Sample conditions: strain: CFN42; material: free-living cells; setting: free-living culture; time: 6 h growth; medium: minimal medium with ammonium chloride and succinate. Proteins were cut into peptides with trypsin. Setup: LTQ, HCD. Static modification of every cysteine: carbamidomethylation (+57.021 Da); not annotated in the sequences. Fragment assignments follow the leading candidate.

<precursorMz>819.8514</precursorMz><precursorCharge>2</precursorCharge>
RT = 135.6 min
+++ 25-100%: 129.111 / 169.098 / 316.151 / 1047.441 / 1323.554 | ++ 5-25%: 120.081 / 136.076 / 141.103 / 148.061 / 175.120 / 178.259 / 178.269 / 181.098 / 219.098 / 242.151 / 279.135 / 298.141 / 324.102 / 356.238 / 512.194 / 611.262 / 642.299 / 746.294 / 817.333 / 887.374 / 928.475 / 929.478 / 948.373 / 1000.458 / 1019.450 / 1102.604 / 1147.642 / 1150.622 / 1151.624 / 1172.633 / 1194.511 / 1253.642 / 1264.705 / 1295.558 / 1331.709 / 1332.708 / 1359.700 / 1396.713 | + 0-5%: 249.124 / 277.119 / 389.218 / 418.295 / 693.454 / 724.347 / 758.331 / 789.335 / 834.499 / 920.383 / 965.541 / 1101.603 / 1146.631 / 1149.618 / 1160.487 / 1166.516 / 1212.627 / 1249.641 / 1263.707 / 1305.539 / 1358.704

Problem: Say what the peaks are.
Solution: 148.061 is y1 +E | 219.098 is y2 +A | 316.151 is y3 +P | 324.102 is b2 +YC | 746.294 is b6 | 817.333 is b7 +A | 948.373 is b8 +M | 1047.441 is b9 +V | 1194.511 is b10 +F | 1323.554 is b11 +E | 298.141 is y3-H2O | 1305.539 is b11-H2O | 789.335 is a7 | 920.383 is a8 | 1019.450 is a9 | 1166.516 is a10 | 1295.558 is a11 | 141.103 is int PA-CO | 169.098 is int PA | 249.124 is int FE-CO | 277.119 is int FE | 120.081 is imm(F) | 136.076 is imm(Y)

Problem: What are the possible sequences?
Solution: YCIN[+0.9840]GHAMVFEPAE
Conf.: 95%